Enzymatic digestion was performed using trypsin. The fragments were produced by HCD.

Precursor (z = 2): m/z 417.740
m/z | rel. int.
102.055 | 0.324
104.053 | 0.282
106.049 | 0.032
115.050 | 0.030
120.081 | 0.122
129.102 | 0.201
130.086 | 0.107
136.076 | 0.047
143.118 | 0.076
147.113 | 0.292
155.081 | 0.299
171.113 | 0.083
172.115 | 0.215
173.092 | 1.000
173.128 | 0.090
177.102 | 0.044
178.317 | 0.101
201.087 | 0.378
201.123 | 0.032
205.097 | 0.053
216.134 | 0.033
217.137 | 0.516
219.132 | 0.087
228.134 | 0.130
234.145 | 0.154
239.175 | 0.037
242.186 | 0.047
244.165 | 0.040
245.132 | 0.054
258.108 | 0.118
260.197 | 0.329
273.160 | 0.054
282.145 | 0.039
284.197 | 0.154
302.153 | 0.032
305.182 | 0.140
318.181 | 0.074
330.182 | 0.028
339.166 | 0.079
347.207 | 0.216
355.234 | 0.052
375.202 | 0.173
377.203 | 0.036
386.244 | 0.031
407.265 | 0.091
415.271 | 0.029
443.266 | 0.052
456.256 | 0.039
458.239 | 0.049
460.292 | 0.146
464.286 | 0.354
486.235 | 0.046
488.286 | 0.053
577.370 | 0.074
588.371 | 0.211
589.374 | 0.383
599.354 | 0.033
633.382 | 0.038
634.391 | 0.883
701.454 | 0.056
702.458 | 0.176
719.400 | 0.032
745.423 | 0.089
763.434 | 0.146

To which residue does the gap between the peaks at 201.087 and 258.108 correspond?
Between the peaks lies a gap of 57.021, matching glycine (G), for which the residue mass is 57.021.

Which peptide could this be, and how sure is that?
AEGLGFLK
Confidence: 0.99

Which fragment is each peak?
imm(E) = 102.06 | imm(F) = 120.08 | y1-H2O = 129.10 | y1-NH3 = 130.09 | int GL-CO = 143.12 | y1 = 147.11 | int GL = 171.11 | a2 = 173.09 | int GF-CO = 177.10 | b2 = 201.09 | int GF = 205.10 | int GLG = 228.13 | y2-H2O = 242.19 | b3 = 258.11 | y2 = 260.20 | int LGF = 318.18 | int GLGF = 375.20 | y3 = 407.27 | y4 = 464.29 | y5 = 577.37 | y6 = 634.39 | y7-H2O = 745.42 | y7 = 763.43
Likely interfering peptide: MLGLLASK (2+), giving y2 = 234.15 | b2 = 245.13 | b3 = 302.15 | y3 = 305.18 | y6 = 588.37 | b6 = 599.35 | y7 = 701.45